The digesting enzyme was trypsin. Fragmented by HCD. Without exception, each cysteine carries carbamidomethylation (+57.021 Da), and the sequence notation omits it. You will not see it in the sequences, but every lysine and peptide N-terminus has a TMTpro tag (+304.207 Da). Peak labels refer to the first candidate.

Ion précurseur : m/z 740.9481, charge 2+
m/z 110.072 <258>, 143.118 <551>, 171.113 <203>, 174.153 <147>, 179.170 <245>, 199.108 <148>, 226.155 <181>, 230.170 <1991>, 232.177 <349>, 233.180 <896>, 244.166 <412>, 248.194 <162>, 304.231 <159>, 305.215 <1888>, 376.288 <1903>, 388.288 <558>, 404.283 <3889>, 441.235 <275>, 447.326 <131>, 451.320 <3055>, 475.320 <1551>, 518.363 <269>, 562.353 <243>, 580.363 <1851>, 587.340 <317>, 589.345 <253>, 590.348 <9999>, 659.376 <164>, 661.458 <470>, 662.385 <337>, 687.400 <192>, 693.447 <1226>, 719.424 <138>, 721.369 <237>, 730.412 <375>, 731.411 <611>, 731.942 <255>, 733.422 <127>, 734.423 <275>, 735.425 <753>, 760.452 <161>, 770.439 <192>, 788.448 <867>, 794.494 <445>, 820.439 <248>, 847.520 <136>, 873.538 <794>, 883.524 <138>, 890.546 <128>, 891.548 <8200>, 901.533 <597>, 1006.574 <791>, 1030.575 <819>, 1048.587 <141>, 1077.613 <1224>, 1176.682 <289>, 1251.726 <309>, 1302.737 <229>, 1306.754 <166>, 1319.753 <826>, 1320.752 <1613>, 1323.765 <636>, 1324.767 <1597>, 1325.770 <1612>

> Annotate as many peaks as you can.
451.320: y1 +K, 580.363: y2 +E, 693.447: y3 +L, 794.494: y4 +T, 891.548: y5 +P, 1006.574: y6 +D, 1077.613: y7 +A, 404.283: b1 +V, 475.320: b2 +A, 590.348: b3 +D, 687.400: b4 +P, 788.448: b5 +T, 901.533: b6 +L, 1030.575: b7 +E, 873.538: y5-H2O, 770.439: b5-H2O, 883.524: b6-H2O, 376.288: a1, 447.326: a2, 562.353: a3, 760.452: a5, 731.942: prec-H2O++, 171.113: int(PT-CO), 199.108: int(PT), 441.235: int(PTLE), 305.215: cleaved tag

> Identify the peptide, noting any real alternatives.
* VADPTLEK, probability 99%